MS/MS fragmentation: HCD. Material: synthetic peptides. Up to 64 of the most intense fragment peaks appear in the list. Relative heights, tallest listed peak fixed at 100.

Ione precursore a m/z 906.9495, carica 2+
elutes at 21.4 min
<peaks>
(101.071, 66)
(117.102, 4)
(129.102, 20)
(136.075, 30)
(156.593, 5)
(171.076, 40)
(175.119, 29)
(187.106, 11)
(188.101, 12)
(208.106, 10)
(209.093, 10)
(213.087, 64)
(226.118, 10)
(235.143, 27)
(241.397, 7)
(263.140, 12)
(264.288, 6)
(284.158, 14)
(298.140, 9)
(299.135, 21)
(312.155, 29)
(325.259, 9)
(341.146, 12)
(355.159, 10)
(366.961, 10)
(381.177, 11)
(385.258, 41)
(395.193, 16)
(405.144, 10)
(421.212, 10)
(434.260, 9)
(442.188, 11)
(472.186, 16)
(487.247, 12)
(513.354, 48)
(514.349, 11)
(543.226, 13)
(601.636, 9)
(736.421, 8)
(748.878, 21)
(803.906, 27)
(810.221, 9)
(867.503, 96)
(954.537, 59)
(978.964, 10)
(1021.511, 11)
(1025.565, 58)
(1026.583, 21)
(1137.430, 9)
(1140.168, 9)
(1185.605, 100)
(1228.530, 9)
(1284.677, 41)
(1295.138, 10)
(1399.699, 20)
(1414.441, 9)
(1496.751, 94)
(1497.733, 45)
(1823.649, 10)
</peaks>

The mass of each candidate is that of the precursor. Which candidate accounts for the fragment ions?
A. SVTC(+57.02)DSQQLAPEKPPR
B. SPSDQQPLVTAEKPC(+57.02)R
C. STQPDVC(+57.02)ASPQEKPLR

Choose C, STQPDVC(+57.02)ASPQEKPLR.

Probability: 99%
Labelled peaks: y1 = 175.12 | y3 = 385.26 | y4 = 513.35 | y7 = 867.50 | y8 = 954.54 | y9 = 1025.57 | y10 = 1185.61 | y11 = 1284.68 | y12 = 1399.70 | y13 = 1496.75 | y13²⁺ = 748.88 | y14-H2O²⁺ = 803.91 | b2-H2O = 171.08 | b3-H2O = 299.14 | internal PD = 213.09 | internal QP = 226.12 | internal PDV = 312.16 | internal QPD = 341.15 | internal PQE = 355.16 | internal PDVC(+57.02) = 472.19 | internal PDVC(+57.02)A = 543.23 | Imm-Q = 101.07